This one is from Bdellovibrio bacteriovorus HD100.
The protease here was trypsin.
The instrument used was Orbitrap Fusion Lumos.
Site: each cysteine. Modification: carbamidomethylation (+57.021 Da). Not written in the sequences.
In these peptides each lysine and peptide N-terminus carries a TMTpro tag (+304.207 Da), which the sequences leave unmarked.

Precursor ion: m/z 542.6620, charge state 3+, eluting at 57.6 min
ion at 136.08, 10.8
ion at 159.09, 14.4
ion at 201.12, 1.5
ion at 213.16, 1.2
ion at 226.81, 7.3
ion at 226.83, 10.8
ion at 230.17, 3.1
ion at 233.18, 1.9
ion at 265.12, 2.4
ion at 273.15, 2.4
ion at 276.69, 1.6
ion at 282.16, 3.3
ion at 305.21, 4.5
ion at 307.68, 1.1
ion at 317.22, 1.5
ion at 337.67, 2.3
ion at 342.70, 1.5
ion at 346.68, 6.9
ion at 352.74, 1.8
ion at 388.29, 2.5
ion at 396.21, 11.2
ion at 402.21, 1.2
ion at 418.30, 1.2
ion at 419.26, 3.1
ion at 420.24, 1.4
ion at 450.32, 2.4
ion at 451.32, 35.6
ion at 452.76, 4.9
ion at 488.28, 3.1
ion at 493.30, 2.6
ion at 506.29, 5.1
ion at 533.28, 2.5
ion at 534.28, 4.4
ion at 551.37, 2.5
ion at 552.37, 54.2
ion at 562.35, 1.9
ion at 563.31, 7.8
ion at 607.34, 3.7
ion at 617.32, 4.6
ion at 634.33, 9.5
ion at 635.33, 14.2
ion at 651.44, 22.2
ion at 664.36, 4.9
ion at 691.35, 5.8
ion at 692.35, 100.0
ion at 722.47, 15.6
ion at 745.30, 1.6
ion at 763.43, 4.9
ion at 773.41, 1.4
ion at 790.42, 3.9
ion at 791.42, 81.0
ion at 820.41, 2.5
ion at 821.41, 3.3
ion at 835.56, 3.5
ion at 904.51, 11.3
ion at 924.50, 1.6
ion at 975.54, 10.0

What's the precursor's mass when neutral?
Evaluating 3 × (m/z − 1.00728) gives 1624.964 Da.

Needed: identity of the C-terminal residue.
K, that is, lysine.

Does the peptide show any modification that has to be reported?
No, none to report.

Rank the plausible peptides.
NSGEVLAVTK
Assignment confidence: very high, 99%

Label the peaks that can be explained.
  451.32 y1
  552.37 y2
  276.69 y2^2+
  651.44 y3
  722.47 y4
  835.56 y5
  419.26 b1
  506.29 b2
  563.31 b3
  692.35 b4
  791.42 b5
  904.51 b6
  975.54 b7
  317.22 y3-H2O^2+
  352.74 y4-H2O^2+
  488.28 b2-H2O
  773.41 b5-H2O
  664.36 a4
  763.43 a5
  201.12 int(VT)
  213.16 int(VL)
  305.21 whole tag

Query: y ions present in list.
y1, y2, y3, y4 and y5.